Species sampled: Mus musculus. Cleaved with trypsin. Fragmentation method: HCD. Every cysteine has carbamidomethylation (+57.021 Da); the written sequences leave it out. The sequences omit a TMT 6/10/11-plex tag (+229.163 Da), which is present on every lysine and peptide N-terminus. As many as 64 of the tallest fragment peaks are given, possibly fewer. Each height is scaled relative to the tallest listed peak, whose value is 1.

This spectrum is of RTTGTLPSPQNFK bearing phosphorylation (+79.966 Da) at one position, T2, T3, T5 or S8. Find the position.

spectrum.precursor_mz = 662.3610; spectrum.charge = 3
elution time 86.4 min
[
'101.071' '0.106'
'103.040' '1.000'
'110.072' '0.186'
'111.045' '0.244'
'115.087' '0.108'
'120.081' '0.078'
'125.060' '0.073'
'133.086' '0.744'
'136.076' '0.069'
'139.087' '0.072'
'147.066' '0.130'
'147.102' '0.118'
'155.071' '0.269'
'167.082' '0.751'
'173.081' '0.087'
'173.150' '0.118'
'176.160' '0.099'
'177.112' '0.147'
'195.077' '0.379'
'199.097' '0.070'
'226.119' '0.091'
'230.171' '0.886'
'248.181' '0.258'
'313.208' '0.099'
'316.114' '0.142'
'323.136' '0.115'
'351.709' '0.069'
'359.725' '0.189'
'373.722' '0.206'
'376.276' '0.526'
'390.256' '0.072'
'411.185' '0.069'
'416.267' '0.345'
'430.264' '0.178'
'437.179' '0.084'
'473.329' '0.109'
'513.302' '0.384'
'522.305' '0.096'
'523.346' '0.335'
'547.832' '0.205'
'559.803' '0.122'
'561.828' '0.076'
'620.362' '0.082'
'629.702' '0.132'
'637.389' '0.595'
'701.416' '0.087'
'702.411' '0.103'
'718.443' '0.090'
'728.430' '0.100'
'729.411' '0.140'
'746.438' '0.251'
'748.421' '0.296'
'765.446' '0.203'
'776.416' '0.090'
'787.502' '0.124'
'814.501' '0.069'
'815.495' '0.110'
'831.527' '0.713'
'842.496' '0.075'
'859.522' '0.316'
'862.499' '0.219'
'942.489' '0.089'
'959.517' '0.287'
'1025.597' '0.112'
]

Localized to S8: RTTGTLPS[+79.9663]PQNFK. The assignment to S8 agrees with b5 2+ at 373.722, b5 at 746.438 and b6 at 859.522, while the assignment to T5 does not. b5 2+ at 373.722, b5 at 746.438 and b6 at 859.522 will fit S8 but will not fit T3. b5 2+ at 373.722, b5 at 746.438 and b6 at 859.522 can be matched with the modification on S8, but not with it on T2.

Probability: 99%
Ion assignments: {"imm. Q": 101.07, "imm. F": 120.08, "intact tag": 230.17, "b5 2+": 373.72, "y1": 376.28, "b6 2+": 430.26, "b8-H3PO4 2+": 513.30, "y2": 523.35, "b9-H3PO4 2+": 561.83, "y3-NH3": 620.36, "precursor-H3PO4 3+": 629.70, "y3": 637.39, "a5": 718.44, "b5-H2O": 728.43, "b5-NH3": 729.41, "b5": 746.44, "y4-NH3": 748.42, "y4": 765.45, "a6": 831.53, "b6-NH3": 842.50, "b6": 859.52, "y5": 862.50, "b8-H3PO4": 1025.60}